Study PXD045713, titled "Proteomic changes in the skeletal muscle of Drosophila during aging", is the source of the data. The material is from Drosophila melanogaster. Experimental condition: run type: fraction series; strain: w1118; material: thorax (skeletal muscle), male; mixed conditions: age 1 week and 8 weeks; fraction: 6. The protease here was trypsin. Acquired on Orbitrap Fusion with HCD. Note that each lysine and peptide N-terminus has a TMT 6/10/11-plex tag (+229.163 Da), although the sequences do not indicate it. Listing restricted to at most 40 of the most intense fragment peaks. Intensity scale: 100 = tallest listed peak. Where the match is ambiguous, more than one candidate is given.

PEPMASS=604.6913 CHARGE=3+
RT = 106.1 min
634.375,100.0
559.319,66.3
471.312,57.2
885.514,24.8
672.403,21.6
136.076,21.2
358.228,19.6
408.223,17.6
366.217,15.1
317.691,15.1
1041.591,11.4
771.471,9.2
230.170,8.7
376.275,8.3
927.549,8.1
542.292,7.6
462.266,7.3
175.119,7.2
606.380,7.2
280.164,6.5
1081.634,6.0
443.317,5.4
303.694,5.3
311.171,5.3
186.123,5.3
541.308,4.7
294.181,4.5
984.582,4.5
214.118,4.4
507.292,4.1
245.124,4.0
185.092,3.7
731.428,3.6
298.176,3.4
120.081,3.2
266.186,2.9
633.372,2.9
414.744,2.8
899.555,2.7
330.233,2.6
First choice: QIYPPVNVLPSLSR
Match confidence: 0.99
Also possible: -
Modifications: only the fixed ones
Precursor error: +0.7 ppm
Backbone bonds with an ion: 11 of 13
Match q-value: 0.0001
From protein: V-type proton ATPase subunit B (Vha55, P31409)
Protein's organism: Drosophila melanogaster
Residues whose order the peaks leave open: S11-S13
Labelled peaks: 175.12 -> y(1); 462.27 -> y(4); 559.32 -> y(5); 280.16 -> y(5)(2+); 672.40 -> y(6); 771.47 -> y(7); 885.51 -> y(8); 984.58 -> y(9); 1081.63 -> y(10); 358.23 -> b(1); 471.31 -> b(2); 634.38 -> b(3); 731.43 -> b(4); 927.55 -> b(6); 1041.59 -> b(7); 245.12 -> y(2)-NH3; 541.31 -> y(5)-H2O; 542.29 -> y(5)-NH3; 330.23 -> a(1); 443.32 -> a(2); 606.38 -> a(3); 899.56 -> a(6); 185.09 -> int. PS; 186.12 -> int. VN-CO; 214.12 -> int. VN; 294.18 -> int. PPV; 298.18 -> int. LPS; 311.17 -> int. PVN; 408.22 -> int. PPVN; 507.29 -> int. PPVNV; 136.08 -> immonium Y; 230.17 -> whole tag